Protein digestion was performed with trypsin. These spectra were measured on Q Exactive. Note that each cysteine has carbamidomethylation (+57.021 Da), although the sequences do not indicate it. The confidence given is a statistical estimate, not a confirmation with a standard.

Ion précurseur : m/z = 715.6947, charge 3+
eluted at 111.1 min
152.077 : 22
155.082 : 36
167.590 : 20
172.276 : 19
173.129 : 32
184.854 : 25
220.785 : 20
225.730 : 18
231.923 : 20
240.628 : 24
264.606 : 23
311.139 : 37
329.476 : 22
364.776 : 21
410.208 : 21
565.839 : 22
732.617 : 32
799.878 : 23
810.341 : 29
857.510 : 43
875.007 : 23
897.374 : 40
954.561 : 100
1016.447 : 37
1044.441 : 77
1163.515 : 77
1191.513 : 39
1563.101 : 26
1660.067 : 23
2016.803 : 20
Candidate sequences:
#1 DREFFDSFFPGLVNDIVK 90%
Mods: none
Molecular formula: C101H145N23O29
Monoisotopic mass: 2144.0579 Da
Mass error: +2.1 ppm
Explained intensity: 45%
Precursor neutral mass: 2144.062 Da
Order taken from the database: D1-D6, G11-K18
Peak assignments: [(954.561, "y9+"), (1163.515, "a9+"), (1044.441, "b8+"), (857.510, "y8+"), (897.374, "b7+"), (1191.513, "b9+"), (1016.447, "a8+"), (810.341, "b6+")]